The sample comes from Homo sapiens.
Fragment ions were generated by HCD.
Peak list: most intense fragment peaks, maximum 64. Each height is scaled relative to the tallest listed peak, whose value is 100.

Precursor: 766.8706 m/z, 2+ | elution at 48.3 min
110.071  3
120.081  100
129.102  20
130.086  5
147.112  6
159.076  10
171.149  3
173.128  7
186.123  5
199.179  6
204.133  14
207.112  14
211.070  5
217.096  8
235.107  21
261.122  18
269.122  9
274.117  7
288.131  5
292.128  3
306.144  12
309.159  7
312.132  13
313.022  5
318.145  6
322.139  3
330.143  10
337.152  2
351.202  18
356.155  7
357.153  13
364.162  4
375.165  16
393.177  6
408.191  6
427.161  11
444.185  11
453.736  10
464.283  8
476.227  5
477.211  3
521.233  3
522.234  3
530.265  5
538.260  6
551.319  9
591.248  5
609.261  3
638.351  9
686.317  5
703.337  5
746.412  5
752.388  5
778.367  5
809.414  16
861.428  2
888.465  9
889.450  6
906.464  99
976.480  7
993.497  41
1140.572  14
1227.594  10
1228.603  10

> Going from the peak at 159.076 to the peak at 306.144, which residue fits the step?
The gap is 147.068, which matches phenylalanine (F), residue mass 147.068.

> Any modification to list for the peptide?
No.

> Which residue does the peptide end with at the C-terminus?
It is lysine (K).

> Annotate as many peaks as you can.
immonium F	120.08
y1-H2O	129.10
y1-NH3	130.09
y1	147.11
b2	159.08
y2-H2O	186.12
y2	204.13
int(FS-CO)	207.11
int(FS-H2O)	217.10
int(FS)	235.11
int(PGN)	269.12
int(GFS-H2O)	274.12
b3-H2O	288.13
int(GFS)	292.13
b3	306.14
int(SFS)	322.14
y3	351.20
int(SPGN)	356.16
b4-H2O	375.17
b4	393.18
y9^2+	453.74
y4	464.28
b5-H2O	522.23
y5	551.32
b6-H2O	609.26
y6	638.35
y7	752.39
y8	809.41
y9	906.46
y10	993.50
y11	1140.57
y12	1227.59
y12 iso1	1228.60

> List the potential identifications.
{"TGFSFSPGNSSLFGK": 0.99}